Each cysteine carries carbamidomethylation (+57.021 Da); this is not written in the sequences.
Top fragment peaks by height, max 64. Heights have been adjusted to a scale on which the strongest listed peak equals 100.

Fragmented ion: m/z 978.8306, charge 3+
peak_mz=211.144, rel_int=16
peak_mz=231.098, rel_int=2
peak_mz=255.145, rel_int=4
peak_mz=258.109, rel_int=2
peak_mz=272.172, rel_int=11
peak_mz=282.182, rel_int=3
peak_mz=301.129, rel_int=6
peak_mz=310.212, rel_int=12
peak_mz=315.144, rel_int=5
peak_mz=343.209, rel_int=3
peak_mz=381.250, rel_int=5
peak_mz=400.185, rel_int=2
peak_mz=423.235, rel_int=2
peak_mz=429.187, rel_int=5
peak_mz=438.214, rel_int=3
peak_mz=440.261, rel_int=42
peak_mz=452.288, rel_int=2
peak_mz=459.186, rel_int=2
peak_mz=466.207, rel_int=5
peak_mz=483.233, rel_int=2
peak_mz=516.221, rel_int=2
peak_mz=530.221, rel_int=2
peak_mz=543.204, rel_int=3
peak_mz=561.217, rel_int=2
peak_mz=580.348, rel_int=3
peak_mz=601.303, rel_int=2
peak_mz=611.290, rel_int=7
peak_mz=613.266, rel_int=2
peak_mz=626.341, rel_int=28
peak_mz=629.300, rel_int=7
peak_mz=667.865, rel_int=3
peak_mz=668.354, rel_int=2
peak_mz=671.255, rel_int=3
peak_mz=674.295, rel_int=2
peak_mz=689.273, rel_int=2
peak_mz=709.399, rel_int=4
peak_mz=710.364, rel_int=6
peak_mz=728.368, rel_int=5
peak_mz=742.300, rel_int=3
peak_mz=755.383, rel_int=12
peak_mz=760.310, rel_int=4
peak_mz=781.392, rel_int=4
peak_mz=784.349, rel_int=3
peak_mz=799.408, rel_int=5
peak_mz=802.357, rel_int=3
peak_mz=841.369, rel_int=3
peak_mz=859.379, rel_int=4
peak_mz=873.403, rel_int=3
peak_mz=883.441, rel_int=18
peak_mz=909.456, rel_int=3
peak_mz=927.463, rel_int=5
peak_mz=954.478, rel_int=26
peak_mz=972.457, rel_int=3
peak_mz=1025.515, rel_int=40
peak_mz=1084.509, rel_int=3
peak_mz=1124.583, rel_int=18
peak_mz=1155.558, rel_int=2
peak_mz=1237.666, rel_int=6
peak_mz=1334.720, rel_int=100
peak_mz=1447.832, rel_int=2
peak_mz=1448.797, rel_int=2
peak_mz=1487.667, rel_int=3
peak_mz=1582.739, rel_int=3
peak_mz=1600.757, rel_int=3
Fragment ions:
y2 +PR 272.172
y3 +A 343.209
y4 +P 440.261
y5 +W 626.341
y6 +E 755.383
y7 +Q 883.441
y8 +A 954.478
y9 +A 1025.515
y10 +V 1124.583
y11 +L 1237.666
y12 +P 1334.720
y12++ 667.865
b3 +GGW 301.129
b4 +Q 429.187
b5 +S 516.221
b6 +I 629.300
b7 +V 728.368
b8 +A 799.408
b10 +GA 927.463
b16 1487.667
b17 +I 1600.757
y2-NH3 255.145
y4-NH3 423.235
b6-H2O 611.290
b7-H2O 710.364
b8-H2O 781.392
b10-H2O 909.456
b17-H2O 1582.739
int. IP 211.144
int. ET 231.098
int. QE 258.109
int. PLV 310.212
int. WQ 315.144
int. PLVA 381.250
int. AAQE 400.185
int. PLVAA 452.288
int. PLVAAQ 580.348
Peptide call: GGWQSIVAGASGGETEIPLVAAQEWPAPR
Est. probability: 0.99
Formula: C131H200N36O41
Precursor error: +1.0 ppm
Explained intensity: 85%
Protein match: Kelch domain-containing protein (BJF96_g7281, A0A2J8BXE7)
Location: 447-475
Order taken from the database: G1-W3, G9-A10, S11-E16, P28-R29

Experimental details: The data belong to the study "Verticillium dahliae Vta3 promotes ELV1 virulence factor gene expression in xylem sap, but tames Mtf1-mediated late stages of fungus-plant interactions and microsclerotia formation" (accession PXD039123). The sample originates from Verticillium dahliae JR2. Sample details: strain: JR2; material: mycelium; medium: potato dextrose medium; time: 5 days growth; extract: GFP-Trap pull-down eluate. Cleaved with trypsin. Data acquired on Q Exactive HF. Peaks come from MaxQuant's processed lists, in which most multiply charged fragments are given as 1+.